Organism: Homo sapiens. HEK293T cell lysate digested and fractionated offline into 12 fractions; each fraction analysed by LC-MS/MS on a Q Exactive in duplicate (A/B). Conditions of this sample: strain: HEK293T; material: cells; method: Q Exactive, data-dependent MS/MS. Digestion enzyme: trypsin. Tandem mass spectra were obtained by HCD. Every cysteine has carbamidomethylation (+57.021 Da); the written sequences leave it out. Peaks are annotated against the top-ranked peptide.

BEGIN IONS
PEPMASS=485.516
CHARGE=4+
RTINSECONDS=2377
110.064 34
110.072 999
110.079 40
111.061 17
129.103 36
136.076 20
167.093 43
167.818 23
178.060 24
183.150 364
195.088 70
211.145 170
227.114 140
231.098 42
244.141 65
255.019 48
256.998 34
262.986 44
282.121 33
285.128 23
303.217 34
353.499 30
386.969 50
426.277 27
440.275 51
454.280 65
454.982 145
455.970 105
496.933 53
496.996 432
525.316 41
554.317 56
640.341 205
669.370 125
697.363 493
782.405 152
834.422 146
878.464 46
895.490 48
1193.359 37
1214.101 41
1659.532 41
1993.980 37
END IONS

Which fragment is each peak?
110.07 is immonium H; 697.36 is b7+; 183.15 is internal PL-CO; 640.34 is b6+; 211.15 is internal PL; 782.41 is y6+; 834.42 is b8+; 227.11 is b2-NH3+; 669.37 is a7+; 195.09 is internal GH; 244.14 is b2+; 454.28 is b4+; 554.32 is y4+; 440.28 is y3+; 895.49 is y7+; 878.46 is y7-NH3+; 167.09 is internal GH-CO; 525.32 is b5+; 129.10 is y1-H2O+; 303.22 is y2+

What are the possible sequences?
SRPLAN[Deamidated]GHPILNNNHRK, probability 99%

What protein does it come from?
Ceramide synthase 2 (CERS2, Q96G23), residues 362 to 378.

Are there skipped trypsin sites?
1 missed, following R16.

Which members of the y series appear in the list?
y2, y3, y4, y6 and y7.

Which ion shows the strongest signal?
The peak at m/z 110.072 belongs to immonium H, i.e. the immonium ion of histidine.